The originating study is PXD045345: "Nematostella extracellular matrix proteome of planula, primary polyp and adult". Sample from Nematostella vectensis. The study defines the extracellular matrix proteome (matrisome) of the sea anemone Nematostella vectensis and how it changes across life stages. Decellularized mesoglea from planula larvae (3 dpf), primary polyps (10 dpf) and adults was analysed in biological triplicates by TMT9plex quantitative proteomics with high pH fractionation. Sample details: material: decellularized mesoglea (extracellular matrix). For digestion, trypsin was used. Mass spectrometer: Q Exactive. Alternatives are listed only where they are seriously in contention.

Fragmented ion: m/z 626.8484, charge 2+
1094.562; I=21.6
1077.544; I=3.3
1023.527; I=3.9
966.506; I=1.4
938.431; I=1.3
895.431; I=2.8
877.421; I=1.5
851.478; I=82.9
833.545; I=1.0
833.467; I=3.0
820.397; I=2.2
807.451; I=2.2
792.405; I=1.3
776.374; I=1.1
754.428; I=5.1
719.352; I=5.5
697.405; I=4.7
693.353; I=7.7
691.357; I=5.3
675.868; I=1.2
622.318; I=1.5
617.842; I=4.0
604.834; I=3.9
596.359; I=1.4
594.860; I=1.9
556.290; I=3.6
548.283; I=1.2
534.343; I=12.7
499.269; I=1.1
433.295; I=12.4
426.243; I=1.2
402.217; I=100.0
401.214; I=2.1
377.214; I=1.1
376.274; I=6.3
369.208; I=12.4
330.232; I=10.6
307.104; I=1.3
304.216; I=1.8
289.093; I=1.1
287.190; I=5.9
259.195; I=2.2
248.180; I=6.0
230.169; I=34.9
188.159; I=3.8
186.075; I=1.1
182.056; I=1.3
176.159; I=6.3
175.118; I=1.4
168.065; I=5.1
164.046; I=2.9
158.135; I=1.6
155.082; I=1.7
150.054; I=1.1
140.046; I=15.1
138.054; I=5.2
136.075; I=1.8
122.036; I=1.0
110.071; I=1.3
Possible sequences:
#1 (tmt)-GDPGYTGK(tmt) [99%]
Molecular formula: C50[13C]8H91N11[15N]2O17
Calculated monoisotopic mass: 1251.6865 Da
Share of listed intensity explained: 68%
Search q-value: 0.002
Source protein: Uncharacterized protein (NEMVEDRAFT_v1g222512, A7T5A0)
Assigned peaks: 136.08 -> Y immonium, 155.08 -> int(PG), 230.17 -> tag ion, 259.20 -> a(1), 287.19 -> b(1), 376.27 -> y(1), 402.22 -> b(2), 426.24 -> y(6)++, 433.30 -> y(2), 499.27 -> b(3), 534.34 -> y(3), 556.29 -> b(4), 617.84 -> parent-H2O++, 691.36 -> a(5), 697.41 -> y(4), 719.35 -> b(5), 754.43 -> y(5), 792.41 -> a(6), 820.40 -> b(6), 833.47 -> y(6)-H2O, 851.48 -> y(6), 877.42 -> b(7), 966.51 -> y(7)